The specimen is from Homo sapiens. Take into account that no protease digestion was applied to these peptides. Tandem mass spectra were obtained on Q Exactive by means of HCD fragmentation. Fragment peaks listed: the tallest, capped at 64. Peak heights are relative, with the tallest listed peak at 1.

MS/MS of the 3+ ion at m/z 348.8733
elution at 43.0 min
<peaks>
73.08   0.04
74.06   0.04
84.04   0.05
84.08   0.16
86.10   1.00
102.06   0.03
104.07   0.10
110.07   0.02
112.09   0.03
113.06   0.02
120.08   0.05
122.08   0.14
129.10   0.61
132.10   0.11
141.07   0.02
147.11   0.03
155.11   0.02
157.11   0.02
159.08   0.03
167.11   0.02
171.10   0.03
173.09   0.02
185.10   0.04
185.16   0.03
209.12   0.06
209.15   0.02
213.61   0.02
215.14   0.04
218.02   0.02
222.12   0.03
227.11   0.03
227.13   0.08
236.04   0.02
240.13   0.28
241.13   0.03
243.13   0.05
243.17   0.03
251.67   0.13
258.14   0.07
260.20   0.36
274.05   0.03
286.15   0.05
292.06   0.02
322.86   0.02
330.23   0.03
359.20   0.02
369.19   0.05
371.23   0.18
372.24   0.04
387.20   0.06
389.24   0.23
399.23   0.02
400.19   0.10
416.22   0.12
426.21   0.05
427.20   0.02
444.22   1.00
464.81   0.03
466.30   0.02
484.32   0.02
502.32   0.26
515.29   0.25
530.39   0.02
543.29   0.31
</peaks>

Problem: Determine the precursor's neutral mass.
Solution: 1043.598 Da, where the mass equals 3 times (m/z − 1.00728).

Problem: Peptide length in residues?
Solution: Peptide length = 9 residues.

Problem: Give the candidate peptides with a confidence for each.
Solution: RETGVIEKL - 99%

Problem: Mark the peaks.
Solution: 74.06 T immonium, 84.04 E-18 immonium, 84.08 K-17 immonium, 86.10 L/I immonium, 102.06 E immonium, 112.09 R-17 immonium, 132.10 y1, 141.07 internal TG-18, 159.08 internal TG, 185.10 b3-18^2, 213.61 b4-18^2, 215.14 internal IE-28, 240.13 internal EK-18, 243.13 internal IE, 243.17 y2-17, 251.67 y4^2, 258.14 internal EK, 260.20 y2, 286.15 b2, 359.20 a3, 369.19 b3-18, 371.23 y3-18, 387.20 b3, 389.24 y3, 416.22 a4, 426.21 b4-18, 444.22 b4, 484.32 y4-18, 502.32 y4, 515.29 a5, 543.29 b5